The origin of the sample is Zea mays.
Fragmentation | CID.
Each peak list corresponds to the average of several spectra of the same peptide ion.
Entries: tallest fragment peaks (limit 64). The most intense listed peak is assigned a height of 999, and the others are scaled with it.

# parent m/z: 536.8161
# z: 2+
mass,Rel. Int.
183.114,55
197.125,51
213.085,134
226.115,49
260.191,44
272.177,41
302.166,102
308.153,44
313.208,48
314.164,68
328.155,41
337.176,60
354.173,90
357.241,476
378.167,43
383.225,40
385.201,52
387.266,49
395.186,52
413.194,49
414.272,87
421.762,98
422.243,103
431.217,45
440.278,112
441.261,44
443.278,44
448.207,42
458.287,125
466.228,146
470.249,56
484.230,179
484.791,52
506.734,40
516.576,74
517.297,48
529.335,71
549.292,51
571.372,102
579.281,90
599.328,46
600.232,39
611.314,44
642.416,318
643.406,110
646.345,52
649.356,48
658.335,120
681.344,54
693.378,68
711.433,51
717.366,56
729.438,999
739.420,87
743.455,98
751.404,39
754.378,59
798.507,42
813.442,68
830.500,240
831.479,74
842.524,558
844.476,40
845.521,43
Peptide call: ETLSALTPIK - 0.99
Calculated mass: 1071.6176 Da
Intensity explained: 54%
Cleavages seen: 7 of 9
Fragment annotation:
| m/z | ion |
|---|---|
| 213.085 | b2-H2O |
| 260.191 | y2 |
| 302.166 | internal TLS |
| 357.241 | y3 |
| 383.225 | internal ALTP |
| 413.194 | b4-H2O |
| 421.762 | y8²⁺ |
| 431.217 | b4 |
| 440.278 | y4-H2O |
| 441.261 | y4-NH3 |
| 458.287 | y4 |
| 484.230 | b5-H2O |
| 571.372 | y5 |
| 642.416 | y6 |
| 711.433 | y7-H2O |
| 729.438 | y7 |
| 813.442 | b8 |
| 842.524 | y8 |